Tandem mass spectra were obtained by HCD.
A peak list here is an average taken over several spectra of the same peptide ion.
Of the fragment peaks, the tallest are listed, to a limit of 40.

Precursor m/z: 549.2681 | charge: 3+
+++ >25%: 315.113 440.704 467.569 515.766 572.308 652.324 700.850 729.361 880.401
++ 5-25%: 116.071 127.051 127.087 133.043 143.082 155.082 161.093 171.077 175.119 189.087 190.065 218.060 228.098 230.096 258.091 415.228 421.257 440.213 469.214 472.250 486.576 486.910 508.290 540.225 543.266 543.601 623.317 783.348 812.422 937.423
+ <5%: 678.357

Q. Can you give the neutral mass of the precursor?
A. 1644.782 Da, found by subtracting 1.00728 from the m/z and multiplying the difference by 3.

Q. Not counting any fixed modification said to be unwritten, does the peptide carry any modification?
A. Yes, it carries carbamidomethylation on C5 and carbamidomethylation on C10.

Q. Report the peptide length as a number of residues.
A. A total of 15 residues.

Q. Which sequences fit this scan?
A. STGPC[Carbamidomethyl]ISNPC[Carbamidomethyl]GLRAR
Confidence in the match: 99%
Could also be: nothing close

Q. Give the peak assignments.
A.
127.09	int(GP-CO)
133.04	imm C(cam)
155.08	int(GP)
161.09	a2
171.08	b2-H2O
175.12	y1
189.09	b2
190.07	int(C[Carbamidomethyl]G-CO)
218.06	int(C[Carbamidomethyl]G)
228.10	b3-H2O
230.10	int(PC[Carbamidomethyl]-CO)
258.09	int(PC[Carbamidomethyl])
315.11	int(GPC[Carbamidomethyl])
415.23	y7²⁺
467.57	y12³⁺
472.25	y8²⁺
486.58	y13³⁺
486.91	y13³⁺ 13C
515.77	y9²⁺
543.27	p-H2O³⁺
543.60	p-H2O³⁺ 13C
572.31	y10²⁺
652.32	y11²⁺
729.36	y13²⁺
812.42	y7-NH3